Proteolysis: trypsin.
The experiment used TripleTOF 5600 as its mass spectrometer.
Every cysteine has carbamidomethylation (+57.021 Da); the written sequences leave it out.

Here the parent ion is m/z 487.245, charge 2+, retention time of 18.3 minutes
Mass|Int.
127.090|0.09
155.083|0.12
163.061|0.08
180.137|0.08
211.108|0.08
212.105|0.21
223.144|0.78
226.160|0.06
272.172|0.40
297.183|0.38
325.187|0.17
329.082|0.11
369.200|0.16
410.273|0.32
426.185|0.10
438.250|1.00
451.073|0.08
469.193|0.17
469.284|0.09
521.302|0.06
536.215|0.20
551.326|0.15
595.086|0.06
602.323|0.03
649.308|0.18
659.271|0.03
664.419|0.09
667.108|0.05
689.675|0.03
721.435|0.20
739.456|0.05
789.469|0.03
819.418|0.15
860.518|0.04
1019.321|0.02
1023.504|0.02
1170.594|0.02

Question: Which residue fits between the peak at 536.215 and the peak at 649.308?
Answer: Subtraction gives 113.093, which matches the residue mass of leucine or isoleucine (L/I) (113.084).

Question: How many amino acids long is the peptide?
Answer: The peptide has 9 residues.

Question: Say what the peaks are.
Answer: 438.25 (precursor-H3PO4++), 272.17 (y2+), 212.11 (b3+), 536.22 (y4+), 721.44 (y7-H3PO4+), 649.31 (y5+), 325.19 (b4+), 551.33 (y5-H3PO4+), 819.42 (y7+), 155.08 (b2+), 664.42 (y6-H3PO4+)

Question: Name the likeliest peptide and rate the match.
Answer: GPGLIPS(ph)PR (0.99)

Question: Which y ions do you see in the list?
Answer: y2, y4, y5 and y7.

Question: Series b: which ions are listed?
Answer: b2, b3 and b4.

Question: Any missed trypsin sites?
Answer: None were missed.